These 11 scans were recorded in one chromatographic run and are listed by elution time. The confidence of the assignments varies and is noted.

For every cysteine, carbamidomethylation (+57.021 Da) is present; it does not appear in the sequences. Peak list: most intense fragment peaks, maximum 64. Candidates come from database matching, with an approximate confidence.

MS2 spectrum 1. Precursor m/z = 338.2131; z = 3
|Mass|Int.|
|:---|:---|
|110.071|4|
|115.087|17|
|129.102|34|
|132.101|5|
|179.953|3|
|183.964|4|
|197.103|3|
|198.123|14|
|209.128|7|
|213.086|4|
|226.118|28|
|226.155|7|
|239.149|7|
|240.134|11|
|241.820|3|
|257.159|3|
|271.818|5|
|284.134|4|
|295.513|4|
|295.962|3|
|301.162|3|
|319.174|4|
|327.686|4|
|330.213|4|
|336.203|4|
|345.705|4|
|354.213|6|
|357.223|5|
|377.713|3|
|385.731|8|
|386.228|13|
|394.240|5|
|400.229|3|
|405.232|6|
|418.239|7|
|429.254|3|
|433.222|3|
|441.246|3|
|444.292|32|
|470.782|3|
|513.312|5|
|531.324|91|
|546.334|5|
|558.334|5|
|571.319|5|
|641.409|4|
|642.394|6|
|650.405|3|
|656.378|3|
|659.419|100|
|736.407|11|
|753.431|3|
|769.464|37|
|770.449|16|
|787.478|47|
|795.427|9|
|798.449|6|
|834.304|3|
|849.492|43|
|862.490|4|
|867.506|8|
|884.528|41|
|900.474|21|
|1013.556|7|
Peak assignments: 132.101: y1 | 444.292: y4 | 531.324: y5 | 659.419: y6 | 330.213: y6 2+ | 787.478: y7 | 394.240: y7 2+ | 884.528: y8 | 295.513: y8 3+ | 226.155: b2 | 354.213: b3 | 513.312: y5-H2O | 257.159: y5-H2O 2+ | 641.409: y6-H2O | 642.394: y6-NH3 | 769.464: y7-H2O | 770.449: y7-NH3 | 385.731: y7-NH3 2+ | 867.506: y8-NH3 | 209.128: b2-NH3 | 336.203: b3-H2O | 198.123: int(PQ-CO) | 226.118: int(PQ) | 301.162: int(SGR) | 400.229: int(SGRV) | 429.254: int(KSGR) | 441.246: int(PQKS)
Matches:
  KPQKSGRVL	99%
PTMs: none
Formula: C44H81N15O12
Explained intensity: 63%
Source protein: T-cell surface glycoprotein CD5 (CD5, P06127)

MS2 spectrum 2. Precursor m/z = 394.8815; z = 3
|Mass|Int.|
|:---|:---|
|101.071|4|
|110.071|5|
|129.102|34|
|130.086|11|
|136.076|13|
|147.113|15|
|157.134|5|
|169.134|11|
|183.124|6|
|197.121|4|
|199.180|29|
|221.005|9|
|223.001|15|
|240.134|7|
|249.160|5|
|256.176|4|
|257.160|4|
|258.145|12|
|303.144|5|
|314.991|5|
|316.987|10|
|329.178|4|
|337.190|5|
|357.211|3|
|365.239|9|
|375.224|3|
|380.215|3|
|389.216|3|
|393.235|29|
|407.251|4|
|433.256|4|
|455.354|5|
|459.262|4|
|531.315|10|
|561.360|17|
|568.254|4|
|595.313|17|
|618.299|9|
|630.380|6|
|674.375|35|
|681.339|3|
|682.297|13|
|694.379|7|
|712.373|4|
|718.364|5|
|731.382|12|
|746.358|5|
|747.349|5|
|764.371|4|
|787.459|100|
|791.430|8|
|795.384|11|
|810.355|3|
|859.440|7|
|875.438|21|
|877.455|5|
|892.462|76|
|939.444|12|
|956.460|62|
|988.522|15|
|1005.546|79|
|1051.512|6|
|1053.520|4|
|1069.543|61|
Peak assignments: 147.113: y1 | 389.216: y3 | 956.460: y7 | 1069.543: y8 | 129.102: y1-H2O | 130.086: y1-NH3 | 257.160: y2-H2O | 258.145: y2-NH3 | 892.462: y7-CH4SO | 939.444: y7-NH3 | 1005.546: y8-CH4SO | 199.180: a2 | 433.256: int(IYR) | 568.254: int(YRM[Oxidation]T) | 101.071: imm Q | 136.076: imm Y
Matches:
  IIYRM[Oxidation]TNQK	99%
PTMs: oxidation on M5
Formula: C51H87N15O15S
Explained intensity: 46%
Source protein: Renin receptor (ATP6AP2, O75787)

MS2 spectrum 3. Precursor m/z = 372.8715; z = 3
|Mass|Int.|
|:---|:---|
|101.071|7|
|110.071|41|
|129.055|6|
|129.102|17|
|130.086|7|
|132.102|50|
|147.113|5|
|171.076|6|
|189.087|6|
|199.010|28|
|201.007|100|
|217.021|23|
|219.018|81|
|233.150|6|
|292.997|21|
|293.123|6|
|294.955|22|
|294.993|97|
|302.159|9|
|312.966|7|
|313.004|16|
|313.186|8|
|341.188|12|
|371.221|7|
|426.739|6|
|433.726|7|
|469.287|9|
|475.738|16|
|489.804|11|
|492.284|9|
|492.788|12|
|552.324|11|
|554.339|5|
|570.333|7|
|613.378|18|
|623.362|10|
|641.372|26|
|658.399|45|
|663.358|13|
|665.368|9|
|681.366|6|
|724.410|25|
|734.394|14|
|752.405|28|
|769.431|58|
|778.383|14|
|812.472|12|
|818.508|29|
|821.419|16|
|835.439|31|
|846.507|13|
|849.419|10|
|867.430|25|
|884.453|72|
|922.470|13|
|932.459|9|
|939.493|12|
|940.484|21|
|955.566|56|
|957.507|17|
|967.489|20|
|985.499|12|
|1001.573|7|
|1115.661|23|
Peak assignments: 132.102: y1 | 233.150: y2 | 341.188: b3 | 469.287: b4 | 570.333: b5 | 641.372: b6 | 769.431: b7 | 884.453: b8 | 985.499: b9 | 552.324: b5-H2O | 623.362: b6-H2O | 752.405: b7-NH3 | 867.430: b8-NH3 | 433.726: b8-H2O 2+ | 967.489: b9-H2O | 613.378: a6 | 957.507: a9 | 554.339: int(PRKTA) | 101.071: imm Q
Matches:
  SPRKTAQDTL	99%
PTMs: none
Formula: C46H81N15O17
Explained intensity: 30%
Source protein: RAS guanyl-releasing protein 1 (RASGRP1, O95267)

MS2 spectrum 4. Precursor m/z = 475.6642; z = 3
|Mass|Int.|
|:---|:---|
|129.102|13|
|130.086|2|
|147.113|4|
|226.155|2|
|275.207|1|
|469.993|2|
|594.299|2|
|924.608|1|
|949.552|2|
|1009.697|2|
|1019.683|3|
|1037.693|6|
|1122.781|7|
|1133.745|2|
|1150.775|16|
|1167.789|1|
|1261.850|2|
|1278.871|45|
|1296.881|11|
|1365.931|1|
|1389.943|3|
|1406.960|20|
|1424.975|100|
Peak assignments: 147.113: y1 | 275.207: y2 | 924.608: b7 | 1037.693: b8 | 1150.775: b9 | 1278.871: b10 | 129.102: y1-H2O | 130.086: y1-NH3 | 1019.683: b8-H2O | 1133.745: b9-NH3 | 1261.850: b10-NH3 | 1009.697: a8 | 1122.781: a9 | 469.993: prec-NH3 3+ | 1424.975: prec
Matches:
  RIRKLEKLIKK	90%
PTMs: none
Formula: C65H125N21O14
Explained intensity: 83%
Source protein: Vacuolar protein sorting-associated protein 53 homolog (VPS53, Q5VIR6)

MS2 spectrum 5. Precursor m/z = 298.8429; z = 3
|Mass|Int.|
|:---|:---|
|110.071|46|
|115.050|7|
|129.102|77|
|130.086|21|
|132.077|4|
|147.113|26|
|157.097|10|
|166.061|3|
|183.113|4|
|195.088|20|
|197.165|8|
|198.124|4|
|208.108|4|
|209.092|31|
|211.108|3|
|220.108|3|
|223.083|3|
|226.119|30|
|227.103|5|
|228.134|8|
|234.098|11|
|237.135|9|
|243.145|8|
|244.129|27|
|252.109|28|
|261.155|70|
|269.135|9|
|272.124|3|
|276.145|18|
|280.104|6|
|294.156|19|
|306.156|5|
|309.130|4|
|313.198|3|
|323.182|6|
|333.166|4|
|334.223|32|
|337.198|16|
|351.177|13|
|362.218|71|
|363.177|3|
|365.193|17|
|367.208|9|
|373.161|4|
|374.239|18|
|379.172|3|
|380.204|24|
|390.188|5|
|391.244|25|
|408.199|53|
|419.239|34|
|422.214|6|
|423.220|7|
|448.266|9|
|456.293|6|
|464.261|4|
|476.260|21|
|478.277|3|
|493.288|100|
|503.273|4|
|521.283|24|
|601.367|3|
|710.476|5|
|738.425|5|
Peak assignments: 147.113: y1 | 261.155: y2 | 374.239: y3 | 601.367: y6 | 738.425: y7 | 157.097: b2 | 294.156: b3 | 351.177: b4 | 408.199: b5 | 521.283: b6 | 130.086: y1-NH3 | 243.145: y2-H2O | 244.129: y2-NH3 | 276.145: b3-H2O | 333.166: b4-H2O | 390.188: b5-H2O | 503.273: b6-H2O | 129.102: a2 | 323.182: a4 | 380.204: a5 | 493.288: a6 | 115.050: int(GG) | 195.088: int(HG) | 228.134: int(IN) | 237.135: int(VH) | 252.109: int(HGG) | 365.193: int(HGGL) | 110.071: imm H
Matches:
  GVHGGLINK	80%
  GVHGGILNK	20%

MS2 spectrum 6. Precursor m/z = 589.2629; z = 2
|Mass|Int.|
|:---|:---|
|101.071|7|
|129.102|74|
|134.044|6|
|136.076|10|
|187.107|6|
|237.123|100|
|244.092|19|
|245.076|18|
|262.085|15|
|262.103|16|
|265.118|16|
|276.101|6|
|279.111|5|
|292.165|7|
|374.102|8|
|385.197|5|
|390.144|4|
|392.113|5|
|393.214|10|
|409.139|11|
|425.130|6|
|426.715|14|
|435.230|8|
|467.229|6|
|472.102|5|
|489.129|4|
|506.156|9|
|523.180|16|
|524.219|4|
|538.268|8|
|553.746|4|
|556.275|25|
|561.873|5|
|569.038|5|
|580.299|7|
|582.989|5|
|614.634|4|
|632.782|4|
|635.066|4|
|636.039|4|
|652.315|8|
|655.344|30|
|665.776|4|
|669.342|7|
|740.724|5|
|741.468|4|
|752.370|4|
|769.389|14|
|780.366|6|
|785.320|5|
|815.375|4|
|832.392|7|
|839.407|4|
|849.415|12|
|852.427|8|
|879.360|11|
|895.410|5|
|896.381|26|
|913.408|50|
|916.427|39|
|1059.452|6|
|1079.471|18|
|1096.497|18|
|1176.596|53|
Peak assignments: 134.044: y1 | 262.103: y2 | 409.139: y3 | 523.180: y4 | 785.320: y6 | 913.408: y7 | 265.118: b2 | 393.214: b3 | 556.275: b4 | 655.344: b5 | 769.389: b6 | 385.197: b6 2+ | 916.427: b7 | 244.092: y2-H2O | 245.076: y2-NH3 | 392.113: y3-NH3 | 506.156: y4-NH3 | 849.415: y7-CH4SO | 896.381: y7-NH3 | 1059.452: y8-NH3 | 538.268: b4-H2O | 852.427: b7-CH4SO | 237.123: a2 | 262.085: int(NM[Oxidation]) | 276.101: int(M[Oxidation]Q) | 292.165: int(YK) | 390.144: int(NM[Oxidation]Q) | 524.219: int(YVNM[Oxidation]) | 101.071: imm Q | 136.076: imm Y
Matches:
  TYKYVNM[Oxidation]QD	99%
PTMs: oxidation on M7
Formula: C51H76N12O18S
Explained intensity: 60%
Source protein: NADH dehydrogenase [ubiquinone] iron-sulfur protein 8, mitochondrial (NDUFS8, O00217)

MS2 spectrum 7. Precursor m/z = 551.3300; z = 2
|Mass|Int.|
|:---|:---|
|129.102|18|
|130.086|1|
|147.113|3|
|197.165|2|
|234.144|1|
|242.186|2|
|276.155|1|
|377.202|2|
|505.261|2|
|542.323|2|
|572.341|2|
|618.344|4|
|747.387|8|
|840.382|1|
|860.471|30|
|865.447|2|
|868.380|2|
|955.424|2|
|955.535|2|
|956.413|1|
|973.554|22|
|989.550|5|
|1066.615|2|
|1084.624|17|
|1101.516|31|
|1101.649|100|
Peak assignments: 147.113: y1 | 276.155: y2 | 377.202: y3 | 505.261: y4 | 618.344: y5 | 747.387: y6 | 860.471: y7 | 973.554: y8 | 242.186: b2 | 955.535: b8 | 129.102: y1-H2O | 130.086: y1-NH3 | 234.144: b4-NH3 2+ | 542.323: prec-H2O 2+ | 1101.649: prec
Matches:
  KLLEIQTEK	99%
PTMs: none
Formula: C49H88N12O16
Explained intensity: 75%
Source protein: Centromere protein H (CENPH, Q9H3R5)

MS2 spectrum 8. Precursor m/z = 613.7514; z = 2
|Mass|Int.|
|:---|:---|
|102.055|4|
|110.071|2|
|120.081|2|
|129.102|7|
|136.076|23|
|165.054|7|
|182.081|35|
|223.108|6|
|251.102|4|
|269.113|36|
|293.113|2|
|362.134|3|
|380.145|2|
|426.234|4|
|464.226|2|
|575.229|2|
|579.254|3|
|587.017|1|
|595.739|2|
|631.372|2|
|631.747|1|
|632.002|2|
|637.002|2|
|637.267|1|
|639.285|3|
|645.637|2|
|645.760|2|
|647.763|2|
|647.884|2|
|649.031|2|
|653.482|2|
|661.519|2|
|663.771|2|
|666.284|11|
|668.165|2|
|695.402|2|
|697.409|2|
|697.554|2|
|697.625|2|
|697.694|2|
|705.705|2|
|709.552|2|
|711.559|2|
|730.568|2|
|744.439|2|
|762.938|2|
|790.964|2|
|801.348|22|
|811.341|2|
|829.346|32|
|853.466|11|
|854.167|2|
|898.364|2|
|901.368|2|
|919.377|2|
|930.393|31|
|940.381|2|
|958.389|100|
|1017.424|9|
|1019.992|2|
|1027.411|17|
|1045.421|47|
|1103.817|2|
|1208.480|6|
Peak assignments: 182.081: y1 | 269.113: y2 | 919.377: y7 | 464.226: b4 | 579.254: b5 | 666.284: b6 | 829.346: b7 | 958.389: b8 | 1045.421: b9 | 251.102: y2-H2O | 380.145: y3-H2O | 901.368: y7-H2O | 811.341: b7-H2O | 940.381: b8-H2O | 1027.411: b9-H2O | 801.348: a7 | 930.393: a8 | 1017.424: a9 | 293.113: int(YE) | 102.055: imm E | 136.076: imm Y
Matches:
  GSYRDSYESY	99%
PTMs: none
Formula: C53H71N13O21
Explained intensity: 78%

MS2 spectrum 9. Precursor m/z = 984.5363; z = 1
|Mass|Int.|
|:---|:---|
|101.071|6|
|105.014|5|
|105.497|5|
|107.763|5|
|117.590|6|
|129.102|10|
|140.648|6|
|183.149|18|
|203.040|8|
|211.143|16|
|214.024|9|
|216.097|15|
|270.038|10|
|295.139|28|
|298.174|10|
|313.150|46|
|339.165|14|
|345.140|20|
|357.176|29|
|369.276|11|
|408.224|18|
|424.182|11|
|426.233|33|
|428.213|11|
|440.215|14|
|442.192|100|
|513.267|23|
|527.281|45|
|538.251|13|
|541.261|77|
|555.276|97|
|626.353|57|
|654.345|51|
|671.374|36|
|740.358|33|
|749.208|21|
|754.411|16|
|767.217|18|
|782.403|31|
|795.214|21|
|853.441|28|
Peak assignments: 211.143: b2 | 298.174: b3 | 426.233: b4 | 555.276: b5 | 654.345: b6 | 782.403: b7 | 853.441: b8 | 408.224: b4-H2O | 538.251: b5-NH3 | 183.149: a2 | 527.281: a5 | 626.353: a6 | 754.411: a7 | 295.139: int(PSQ-H2O) | 313.150: int(PSQ) | 339.165: int(QEV-H2O) | 345.140: int(SQE) | 357.176: int(QEV) | 428.213: int(EVQA) | 442.192: int(PSQE) | 541.261: int(PSQEV) | 101.071: imm Q
Matches:
  LPSQEVQAL	99%
PTMs: none
Formula: C43H73N11O15
Explained intensity: 74%
Source protein: Copper chaperone for superoxide dismutase (CCS, O14618)

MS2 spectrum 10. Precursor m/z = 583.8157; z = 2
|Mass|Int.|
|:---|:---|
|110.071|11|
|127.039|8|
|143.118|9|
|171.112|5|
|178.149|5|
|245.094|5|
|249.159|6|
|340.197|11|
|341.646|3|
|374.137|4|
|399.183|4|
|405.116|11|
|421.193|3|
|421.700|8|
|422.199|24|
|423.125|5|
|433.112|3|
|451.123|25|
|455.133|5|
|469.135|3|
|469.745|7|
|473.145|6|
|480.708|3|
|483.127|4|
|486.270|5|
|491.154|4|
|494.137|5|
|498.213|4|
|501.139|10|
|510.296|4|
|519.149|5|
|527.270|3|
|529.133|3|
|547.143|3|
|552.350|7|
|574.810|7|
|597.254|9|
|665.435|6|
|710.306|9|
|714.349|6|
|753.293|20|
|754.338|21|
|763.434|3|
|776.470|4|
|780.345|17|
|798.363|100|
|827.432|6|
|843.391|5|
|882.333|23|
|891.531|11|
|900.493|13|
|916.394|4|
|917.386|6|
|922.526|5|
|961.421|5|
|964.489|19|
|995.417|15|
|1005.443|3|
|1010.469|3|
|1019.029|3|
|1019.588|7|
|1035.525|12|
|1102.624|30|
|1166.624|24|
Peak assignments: 340.197: y3 | 552.350: y5 | 665.435: y6 | 922.526: y8 | 1019.588: y9 | 510.296: y9 2+ | 245.094: b2 | 374.137: b3 | 714.349: b6 | 827.432: b7 | 964.489: b8 | 1035.525: b9 | 776.470: y7-NH3 | 763.434: b7-CH4SO | 900.493: b8-CH4SO | 574.810: prec-H2O 2+ | 1166.624: prec | 110.071: imm H
Matches:
  M[Oxidation]PEQIVIHAL	99%
PTMs: oxidation on M1
Formula: C52H87N13O15S
Explained intensity: 24%
Source protein: Cohesin subunit SA-2 (STAG2, Q8N3U4)

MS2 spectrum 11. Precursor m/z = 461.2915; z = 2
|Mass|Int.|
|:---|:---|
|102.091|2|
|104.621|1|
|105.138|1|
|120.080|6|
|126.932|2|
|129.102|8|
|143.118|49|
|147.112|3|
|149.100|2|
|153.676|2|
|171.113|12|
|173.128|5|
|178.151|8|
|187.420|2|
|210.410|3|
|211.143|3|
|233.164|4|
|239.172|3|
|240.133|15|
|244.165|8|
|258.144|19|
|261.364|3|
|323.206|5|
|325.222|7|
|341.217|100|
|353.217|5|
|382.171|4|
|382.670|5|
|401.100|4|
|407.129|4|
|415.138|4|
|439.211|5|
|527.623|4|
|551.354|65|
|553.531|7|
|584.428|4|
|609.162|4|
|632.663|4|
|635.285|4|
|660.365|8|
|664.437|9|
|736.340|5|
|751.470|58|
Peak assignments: 147.112: y1 | 244.165: y2 | 341.217: y3 | 551.354: y5 | 664.437: y6 | 751.470: y7 | 171.113: b2 | 258.144: b3 | 129.102: y1-H2O | 323.206: y3-H2O | 240.133: b3-H2O | 353.217: b4-H2O | 143.118: a2 | 211.143: int(LP)
Matches:
  GLSLPLPPK	99%
PTMs: none
Formula: C44H76N10O11
Explained intensity: 75%
Source protein: PX domain-containing protein kinase-like protein (PXK, Q7Z7A4)

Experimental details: Organism: Homo sapiens. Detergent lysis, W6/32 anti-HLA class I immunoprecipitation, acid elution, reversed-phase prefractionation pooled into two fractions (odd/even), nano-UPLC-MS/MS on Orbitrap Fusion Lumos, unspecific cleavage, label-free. Protease digestion: not performed. The experiment used Orbitrap Fusion Lumos as its mass spectrometer.